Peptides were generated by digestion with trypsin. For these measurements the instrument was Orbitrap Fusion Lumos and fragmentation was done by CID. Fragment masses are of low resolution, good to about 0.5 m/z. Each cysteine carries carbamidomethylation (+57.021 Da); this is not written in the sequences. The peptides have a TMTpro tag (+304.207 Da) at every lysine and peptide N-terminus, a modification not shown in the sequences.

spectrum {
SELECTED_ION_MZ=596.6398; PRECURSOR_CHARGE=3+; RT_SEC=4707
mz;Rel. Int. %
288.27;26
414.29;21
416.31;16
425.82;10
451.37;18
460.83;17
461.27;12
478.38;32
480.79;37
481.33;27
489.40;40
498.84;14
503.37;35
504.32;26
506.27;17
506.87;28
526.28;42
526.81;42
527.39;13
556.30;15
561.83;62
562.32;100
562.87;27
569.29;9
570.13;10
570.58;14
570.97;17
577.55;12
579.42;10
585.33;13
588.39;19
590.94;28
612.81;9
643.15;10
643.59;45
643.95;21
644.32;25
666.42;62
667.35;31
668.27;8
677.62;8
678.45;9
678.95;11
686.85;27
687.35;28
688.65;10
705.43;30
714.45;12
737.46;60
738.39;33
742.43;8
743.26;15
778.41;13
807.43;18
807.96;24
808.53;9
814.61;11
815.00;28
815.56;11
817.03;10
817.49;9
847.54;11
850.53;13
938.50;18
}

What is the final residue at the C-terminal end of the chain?
Arginine, symbol R.

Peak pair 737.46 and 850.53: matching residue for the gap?
Observed difference: 113.07. Matching residue: leucine or isoleucine (L/I). Residue mass: 113.08.

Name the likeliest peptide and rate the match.
GEWTCIAYSQLR
ID confidence: near certain, 99%

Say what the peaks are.
288.27 → y2
416.31 → y3
425.82 → y7^2
503.37 → y4
526.28 → b6^2
556.30 → y9^2
561.83 → b7^2
590.94 → p-H2O^3
643.59 → b8^2
666.42 → y5
667.35 → y5 isotope
686.85 → b9^2
737.46 → y6
738.39 → y6 isotope
778.41 → b4
807.43 → b11^2
850.53 → y7
938.50 → b5

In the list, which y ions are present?
y2, y3, y4, y5, y6, y7 and y9.

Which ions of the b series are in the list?
b4, b5, b6, b7, b8, b9 and b11.

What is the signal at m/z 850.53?
At m/z 850.53 the ion is y7, which denotes the last 7 residues (IAYSQLR), charge 1+.

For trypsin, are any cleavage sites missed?
None.